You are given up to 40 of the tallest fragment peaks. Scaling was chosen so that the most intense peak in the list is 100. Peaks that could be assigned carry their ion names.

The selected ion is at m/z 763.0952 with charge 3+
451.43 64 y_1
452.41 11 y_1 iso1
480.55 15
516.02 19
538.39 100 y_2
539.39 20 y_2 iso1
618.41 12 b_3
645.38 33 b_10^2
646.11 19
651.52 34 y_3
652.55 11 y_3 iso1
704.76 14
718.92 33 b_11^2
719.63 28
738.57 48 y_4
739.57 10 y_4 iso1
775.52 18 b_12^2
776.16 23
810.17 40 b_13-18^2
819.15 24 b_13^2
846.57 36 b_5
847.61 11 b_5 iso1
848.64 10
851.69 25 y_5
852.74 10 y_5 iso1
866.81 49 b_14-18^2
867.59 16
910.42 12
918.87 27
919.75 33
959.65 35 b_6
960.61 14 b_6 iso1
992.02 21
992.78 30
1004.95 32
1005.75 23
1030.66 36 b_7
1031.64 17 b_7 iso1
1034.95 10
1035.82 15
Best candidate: (itraq8)-NAQEVLASDGFLSLSK(itraq8)
Assignment confidence: 99%
Mods: an iTRAQ 8-plex tag on the N-terminus and an iTRAQ 8-plex tag on K16
Elemental formula: C87[13C]14H167N25[15N]2O32
Precursor mass error: -1.9 ppm

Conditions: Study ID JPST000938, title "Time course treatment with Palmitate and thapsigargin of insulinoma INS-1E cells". Sample from Rattus rattus. Experimental condition: material: INS-1E insulinoma cells; strain: INS-1E. Enzyme used for proteolysis: trypsin. Instrument = LTQ Orbitrap Velos; fragmentation = CID. Expect fragment mass errors of up to 0.5 m/z.